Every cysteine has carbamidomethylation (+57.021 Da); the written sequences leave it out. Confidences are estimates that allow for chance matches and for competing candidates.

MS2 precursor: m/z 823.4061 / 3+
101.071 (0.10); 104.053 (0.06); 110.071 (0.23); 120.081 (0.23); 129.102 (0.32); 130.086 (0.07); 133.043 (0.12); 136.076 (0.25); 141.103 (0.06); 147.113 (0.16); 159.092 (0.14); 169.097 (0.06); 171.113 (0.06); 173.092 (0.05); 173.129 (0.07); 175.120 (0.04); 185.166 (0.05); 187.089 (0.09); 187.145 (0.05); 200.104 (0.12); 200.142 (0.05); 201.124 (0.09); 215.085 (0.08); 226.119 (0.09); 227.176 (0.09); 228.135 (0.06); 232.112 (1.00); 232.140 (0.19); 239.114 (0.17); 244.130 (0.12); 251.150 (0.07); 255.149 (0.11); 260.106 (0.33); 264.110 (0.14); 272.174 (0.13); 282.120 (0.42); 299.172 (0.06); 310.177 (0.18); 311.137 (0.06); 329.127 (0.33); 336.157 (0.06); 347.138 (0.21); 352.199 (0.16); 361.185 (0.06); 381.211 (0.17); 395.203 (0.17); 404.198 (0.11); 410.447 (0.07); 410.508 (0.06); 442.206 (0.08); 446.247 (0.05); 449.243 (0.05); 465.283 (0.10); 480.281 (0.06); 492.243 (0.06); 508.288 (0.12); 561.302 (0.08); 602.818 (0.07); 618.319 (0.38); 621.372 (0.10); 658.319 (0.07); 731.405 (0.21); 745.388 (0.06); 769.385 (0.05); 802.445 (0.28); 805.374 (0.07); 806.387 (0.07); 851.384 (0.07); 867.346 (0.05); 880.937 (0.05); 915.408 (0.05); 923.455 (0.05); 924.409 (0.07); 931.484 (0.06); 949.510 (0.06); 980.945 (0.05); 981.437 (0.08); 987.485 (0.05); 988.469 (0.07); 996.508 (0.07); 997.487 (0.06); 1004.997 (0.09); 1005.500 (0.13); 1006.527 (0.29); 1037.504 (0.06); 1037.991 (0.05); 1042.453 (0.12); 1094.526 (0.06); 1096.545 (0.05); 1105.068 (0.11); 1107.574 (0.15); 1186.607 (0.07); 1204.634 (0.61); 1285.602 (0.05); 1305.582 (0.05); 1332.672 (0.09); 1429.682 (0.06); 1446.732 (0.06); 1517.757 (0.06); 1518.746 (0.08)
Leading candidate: CVSIFTDKANQPTGFALGSIEGR 0.90
Mods: only the fixed ones | Chemical formula: C107H170N30O35S | Monoisotopic mass: 2467.2166 Da | Mass error: -8.1 ppm | Backbone bonds with an ion: 19 of 22 | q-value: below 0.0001
Ion assignments: 101.071 -> immonium Q, 120.081 -> immonium F, 133.043 -> a1+, 171.113 -> internal LG, 173.129 -> internal SI-CO, 175.120 -> y1+, 201.124 -> internal SI, 226.119 -> internal QP, 232.112 -> a2+, 232.140 -> y2+, 244.130 -> internal DK, 260.106 -> b2+, 329.127 -> b3-H2O+, 347.138 -> b3+, 361.185 -> y3+, 442.206 -> b4-H2O+, 492.243 -> internal FTDK, 561.302 -> y5+, 602.818 -> y12++, 618.319 -> y6+, 731.405 -> y7+, 802.445 -> y8+, 880.937 -> y17++, 931.484 -> y18++, 949.510 -> y9+, 996.508 -> y19-NH3++, 1004.997 -> y19++, 1005.500 -> y19++ M+1, 1006.527 -> y10+, 1096.545 -> y21-NH3++, 1105.068 -> y21++, 1107.574 -> y11+, 1186.607 -> y12-H2O+, 1204.634 -> y12+, 1332.672 -> y13+, 1429.682 -> y14-NH3+, 1446.732 -> y14+, 1517.757 -> y15+

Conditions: The biological source of the sample is Dreissena rostriformis bugensis. Recorded for this sample: material: digestive gland. Protein cleavage by trypsin. Instrument for these spectra: Q Exactive HF-X.